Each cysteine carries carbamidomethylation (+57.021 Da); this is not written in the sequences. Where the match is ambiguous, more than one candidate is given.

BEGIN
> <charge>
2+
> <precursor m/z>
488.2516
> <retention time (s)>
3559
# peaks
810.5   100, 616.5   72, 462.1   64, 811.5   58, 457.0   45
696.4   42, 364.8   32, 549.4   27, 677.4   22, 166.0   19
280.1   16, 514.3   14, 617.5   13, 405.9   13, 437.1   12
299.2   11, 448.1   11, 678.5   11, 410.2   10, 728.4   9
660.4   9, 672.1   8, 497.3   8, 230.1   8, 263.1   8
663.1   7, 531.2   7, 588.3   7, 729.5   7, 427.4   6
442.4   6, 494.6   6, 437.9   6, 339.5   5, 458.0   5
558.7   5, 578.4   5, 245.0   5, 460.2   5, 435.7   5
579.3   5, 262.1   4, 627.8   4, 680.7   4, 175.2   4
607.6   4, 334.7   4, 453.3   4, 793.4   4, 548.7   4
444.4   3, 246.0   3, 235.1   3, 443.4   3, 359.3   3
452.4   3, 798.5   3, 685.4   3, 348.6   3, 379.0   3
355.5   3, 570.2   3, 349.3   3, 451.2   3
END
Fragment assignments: 166.0 y1 +F | 280.1 y2 +N | 514.3 y4 +SF | 677.4 y5 +Y | 299.2 b3 +KGI | 549.4 b5 +YS | 696.4 b6 +F | 810.5 b7 +N | 405.9 b7++ | 263.1 y2-NH3 | 410.2 y3-NH3 | 497.3 y4-NH3 | 660.4 y5-NH3 | 444.4 b4-H2O | 531.2 b5-H2O | 793.4 b7-NH3 | 678.5 y5 M+1 | 811.5 b7 M+1
First choice: KGIYSFNF
P(correct): 99%
PTMs: none; Formula: C48H66N10O12; Theoretical neutral mass: 974.4862 Da; Mass error: +2.5 ppm; Matched intensity: 47%; Backbone bonds with an ion: 5 of 7; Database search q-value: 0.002; Measured neutral mass: 974.489 Da; Residues the ladder does not order: K1-I3

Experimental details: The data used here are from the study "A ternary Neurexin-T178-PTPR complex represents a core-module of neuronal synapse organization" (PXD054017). The study's record names Mus musculus and Rattus norvegicus. Sample details: material: brain membrane fraction; treatment: affinity purification with anti-NRX1-3; method: Orbitrap Elite, CID top10. Proteins were digested with trypsin. Tandem mass spectra were obtained by CID. Fragments were measured at unit resolution, so match them within 0.5 m/z.